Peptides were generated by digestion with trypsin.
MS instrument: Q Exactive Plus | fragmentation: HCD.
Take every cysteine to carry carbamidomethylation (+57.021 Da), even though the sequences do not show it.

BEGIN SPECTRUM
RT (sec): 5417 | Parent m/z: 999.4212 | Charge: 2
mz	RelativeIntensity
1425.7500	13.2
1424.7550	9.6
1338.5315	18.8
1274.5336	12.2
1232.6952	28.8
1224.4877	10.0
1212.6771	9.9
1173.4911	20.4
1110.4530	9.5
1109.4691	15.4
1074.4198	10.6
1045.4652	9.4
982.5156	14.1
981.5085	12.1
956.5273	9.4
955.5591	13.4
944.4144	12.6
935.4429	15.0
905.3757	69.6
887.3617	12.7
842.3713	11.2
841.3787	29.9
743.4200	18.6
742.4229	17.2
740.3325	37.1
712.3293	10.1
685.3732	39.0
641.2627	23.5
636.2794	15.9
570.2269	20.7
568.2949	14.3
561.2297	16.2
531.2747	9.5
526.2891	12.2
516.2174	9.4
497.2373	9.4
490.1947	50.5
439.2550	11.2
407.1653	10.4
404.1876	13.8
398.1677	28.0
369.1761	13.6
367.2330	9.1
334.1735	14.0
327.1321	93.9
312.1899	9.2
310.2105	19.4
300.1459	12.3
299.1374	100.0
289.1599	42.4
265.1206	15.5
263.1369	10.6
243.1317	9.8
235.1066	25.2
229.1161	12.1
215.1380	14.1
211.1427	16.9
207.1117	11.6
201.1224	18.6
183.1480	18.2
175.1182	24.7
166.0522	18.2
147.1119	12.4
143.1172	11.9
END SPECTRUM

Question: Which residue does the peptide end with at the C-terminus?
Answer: Methionine, M.

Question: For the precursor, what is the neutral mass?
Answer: 1996.828 Da, where the mass equals 2 times (m/z − 1.00728).

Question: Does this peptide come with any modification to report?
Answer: Yep: oxidation on M17.

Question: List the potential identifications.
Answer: YYYAVNDGFPGDHYAVM[Oxidation] (0.99)

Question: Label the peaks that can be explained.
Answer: 166.05 [y1], 201.12 [y2-CH4SO], 265.12 [y2], 299.14 [a2], 327.13 [b2], 334.17 [YAV internal], 398.17 [YYA internal], 407.17 [PGDH internal], 490.19 [b3], 497.24 [YYAV internal], 561.23 [b4], 570.23 [PGDHY internal], 636.28 [y5], 641.26 [PGDHYA internal], 841.38 [y8-CH4SO], 887.36 [y8-H2O], 905.38 [y8], 1045.47 [y10-CH4SO], 1109.47 [y10], 1173.49 [b10-NH3], 1224.49 [y11], 1274.53 [y12-CH4SO], 1338.53 [y12]